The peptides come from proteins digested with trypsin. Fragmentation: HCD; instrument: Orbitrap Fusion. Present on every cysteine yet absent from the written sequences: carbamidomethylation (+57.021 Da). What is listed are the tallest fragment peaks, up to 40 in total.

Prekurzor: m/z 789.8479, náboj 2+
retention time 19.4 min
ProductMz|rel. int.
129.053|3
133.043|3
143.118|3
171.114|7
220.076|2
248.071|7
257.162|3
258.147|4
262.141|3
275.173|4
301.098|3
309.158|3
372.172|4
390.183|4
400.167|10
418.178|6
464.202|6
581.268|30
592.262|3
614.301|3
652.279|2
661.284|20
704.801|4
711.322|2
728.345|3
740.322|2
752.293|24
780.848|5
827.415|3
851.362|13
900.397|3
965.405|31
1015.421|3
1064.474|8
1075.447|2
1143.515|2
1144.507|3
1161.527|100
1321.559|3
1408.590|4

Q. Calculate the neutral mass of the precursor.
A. Taking the proton mass 1.00728 off the m/z and then multiplying by 2 gives 1577.681 Da.

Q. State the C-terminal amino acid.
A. K (lysine).

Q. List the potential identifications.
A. VASCPVNVCQSDDK, very high

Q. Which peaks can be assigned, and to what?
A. 262.14: y2, 464.20: y4, 592.26: y5, 752.29: y6, 851.36: y7, 965.41: y8, 1064.47: y9, 1161.53: y10, 581.27: y10 2+, 1321.56: y11, 661.28: y11 2+, 1408.59: y12, 704.80: y12 2+, 740.32: y13 2+, 171.11: b2, 258.15: b3, 418.18: b4, 614.30: b6, 728.35: b7, 827.42: b8, 1143.52: y10-H2O, 1144.51: y10-NH3, 652.28: y11-H2O 2+, 400.17: b4-H2O, 711.32: b7-NH3, 143.12: a2, 390.18: a4, 780.85: precursor-H2O 2+, 220.08: SC-CO internal, 248.07: SC internal, 133.04: immonium C(cam)

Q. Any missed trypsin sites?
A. No site was missed.

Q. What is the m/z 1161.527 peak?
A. The peak at m/z 1161.527 belongs to y10, i.e. the last 10 residues (PVNVCQSDDK), charge 1+.